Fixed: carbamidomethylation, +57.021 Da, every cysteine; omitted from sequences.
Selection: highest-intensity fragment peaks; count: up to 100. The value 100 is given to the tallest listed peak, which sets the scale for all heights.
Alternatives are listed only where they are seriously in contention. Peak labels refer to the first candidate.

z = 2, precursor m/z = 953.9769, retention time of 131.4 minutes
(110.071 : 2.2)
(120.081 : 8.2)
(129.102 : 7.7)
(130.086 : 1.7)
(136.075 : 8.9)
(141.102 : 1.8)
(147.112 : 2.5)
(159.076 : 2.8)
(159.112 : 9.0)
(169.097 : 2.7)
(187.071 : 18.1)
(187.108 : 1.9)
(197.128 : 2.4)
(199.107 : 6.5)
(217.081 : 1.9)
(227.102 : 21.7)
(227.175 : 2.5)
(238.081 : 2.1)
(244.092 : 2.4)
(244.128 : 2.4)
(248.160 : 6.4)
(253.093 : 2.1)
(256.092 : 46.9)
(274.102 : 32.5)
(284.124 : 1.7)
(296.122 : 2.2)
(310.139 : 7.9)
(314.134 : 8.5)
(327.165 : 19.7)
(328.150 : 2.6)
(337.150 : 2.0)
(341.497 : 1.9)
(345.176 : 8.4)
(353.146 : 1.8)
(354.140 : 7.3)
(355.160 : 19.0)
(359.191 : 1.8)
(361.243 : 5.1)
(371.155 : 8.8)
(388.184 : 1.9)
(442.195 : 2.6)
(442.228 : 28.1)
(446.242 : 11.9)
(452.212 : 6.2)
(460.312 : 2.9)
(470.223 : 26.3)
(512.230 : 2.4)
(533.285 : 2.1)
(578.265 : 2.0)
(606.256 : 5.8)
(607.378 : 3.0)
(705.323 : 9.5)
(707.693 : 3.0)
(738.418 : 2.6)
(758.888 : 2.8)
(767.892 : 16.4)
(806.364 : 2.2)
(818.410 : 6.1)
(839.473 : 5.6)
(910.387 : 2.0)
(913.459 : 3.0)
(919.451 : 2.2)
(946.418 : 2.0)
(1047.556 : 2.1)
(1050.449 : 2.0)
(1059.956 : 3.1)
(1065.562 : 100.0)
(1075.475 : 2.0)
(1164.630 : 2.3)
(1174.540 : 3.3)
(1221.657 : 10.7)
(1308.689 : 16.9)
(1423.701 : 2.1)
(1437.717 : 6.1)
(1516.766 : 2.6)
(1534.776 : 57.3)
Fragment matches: 147.11 (y1); 248.16 (y2); 361.24 (y3); 460.31 (y4); 607.38 (y5); 738.42 (y6); 839.47 (y7); 1065.56 (y9); 533.29 (y9^2); 1164.63 (y10); 1221.66 (y11); 1308.69 (y12); 1437.72 (y13); 1534.78 (y14); 767.89 (y14^2); 187.07 (b2); 274.10 (b3); 470.22 (b5); 129.10 (y1-H2O); 130.09 (y1-NH3); 1047.56 (y9-H2O); 1516.77 (y14-H2O); 758.89 (y14-H2O^2); 256.09 (b3-H2O); 355.16 (b4-H2O); 452.21 (b5-H2O); 159.08 (a2); 442.23 (a5); 159.11 (internal SV-CO); 169.10 (internal SV-H2O); 187.11 (internal SV); 197.13 (internal VP); 199.11 (internal PE-CO); 217.08 (internal ES); 227.10 (internal PE); 244.13 (internal SGV); 296.12 (internal PES-H2O); 310.14 (internal PET-H2O); 314.13 (internal PES); 328.15 (internal PET); 371.16 (internal PESG); 606.26 (internal PETMF); 705.32 (internal PETMFV); 120.08 (imm(F))
Proposed peptides:
  GESVPESGVPETMFVLTK | 99%
Mods: none | Theoretical neutral mass: 1905.9394 Da | Precursor mass error: -0.1 ppm | Backbone bonds with an ion: 15 of 17 | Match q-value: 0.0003 | Measured neutral mass: 1905.939 Da

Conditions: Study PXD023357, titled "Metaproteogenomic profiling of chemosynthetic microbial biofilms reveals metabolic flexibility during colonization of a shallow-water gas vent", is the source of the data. Cleavage enzyme: trypsin.